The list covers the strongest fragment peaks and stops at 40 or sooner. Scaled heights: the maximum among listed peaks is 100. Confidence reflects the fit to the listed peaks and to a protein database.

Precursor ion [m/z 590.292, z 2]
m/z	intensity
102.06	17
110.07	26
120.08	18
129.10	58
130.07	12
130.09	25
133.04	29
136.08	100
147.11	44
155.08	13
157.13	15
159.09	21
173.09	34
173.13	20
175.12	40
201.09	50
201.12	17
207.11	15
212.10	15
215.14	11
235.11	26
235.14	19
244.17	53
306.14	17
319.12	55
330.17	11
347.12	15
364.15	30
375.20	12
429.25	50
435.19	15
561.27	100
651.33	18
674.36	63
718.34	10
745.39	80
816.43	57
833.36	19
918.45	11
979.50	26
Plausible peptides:
  AEYAAIGNSGAR	secure, 99%
Share of listed intensity explained: 53%
Bond coverage: 6 of 11
Precursor neutral mass: 1178.569 Da
Assigned peaks: 175.12 -> y1 +R, 561.27 -> y6, 674.36 -> y7 +I, 745.39 -> y8 +A, 816.43 -> y9 +A, 979.50 -> y10 +Y, 201.09 -> b2 +AE, 364.15 -> b3 +Y, 435.19 -> b4 +A, 173.09 -> a2, 207.11 -> int(YA-CO), 235.11 -> int(YA), 306.14 -> int(YAA), 102.06 -> immonium E, 136.08 -> immonium Y

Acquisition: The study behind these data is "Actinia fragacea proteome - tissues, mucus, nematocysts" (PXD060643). Sample species: Actinia fragacea. Sample details: extract: SDT buffer protein extract, trypsin digest. Proteins were proteolysed with trypsin. Acquisition: HCD on Q Exactive HF.